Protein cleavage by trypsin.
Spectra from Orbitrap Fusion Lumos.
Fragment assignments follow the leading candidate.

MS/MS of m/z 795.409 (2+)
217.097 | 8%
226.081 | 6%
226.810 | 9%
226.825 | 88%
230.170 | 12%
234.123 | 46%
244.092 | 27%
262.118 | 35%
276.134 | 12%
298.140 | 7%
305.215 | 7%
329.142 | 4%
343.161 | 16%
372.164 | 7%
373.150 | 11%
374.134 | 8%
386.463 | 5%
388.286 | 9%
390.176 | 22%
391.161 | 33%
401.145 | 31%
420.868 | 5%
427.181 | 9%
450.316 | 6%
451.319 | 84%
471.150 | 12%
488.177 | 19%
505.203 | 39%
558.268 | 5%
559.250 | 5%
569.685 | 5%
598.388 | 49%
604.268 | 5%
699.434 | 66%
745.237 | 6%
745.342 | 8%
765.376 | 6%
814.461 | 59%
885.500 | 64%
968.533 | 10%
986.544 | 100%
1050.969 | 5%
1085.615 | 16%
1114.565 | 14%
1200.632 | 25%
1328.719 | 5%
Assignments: 234.123 -> a2, 244.092 -> internal QD, 262.118 -> b2, 276.134 -> internal FQ, 305.215 -> whole tag, 343.161 -> internal QDV, 372.164 -> b3-H2O, 373.150 -> b3-NH3, 390.176 -> b3, 391.161 -> internal FQD, 451.319 -> y1, 488.177 -> b4-NH3, 505.203 -> b4, 598.388 -> y2, 604.268 -> b5, 699.434 -> y3, 814.461 -> y4, 885.500 -> y5, 968.533 -> y6-H2O, 986.544 -> y6, 1085.615 -> y7, 1200.632 -> y8
Best hit: NFQDVTADTFK(+304.21)
Confidence in the match: very high, 99%
Other candidates: none close
Mods: a TMTpro tag on K11
Intensity explained: 73%
Cleavages seen: 9 of 10
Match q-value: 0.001
Protein match: Uncharacterized protein (Bd2386, Q6MKK2)
Species: Bdellovibrio bacteriovorus
Order taken from the database: N1-F2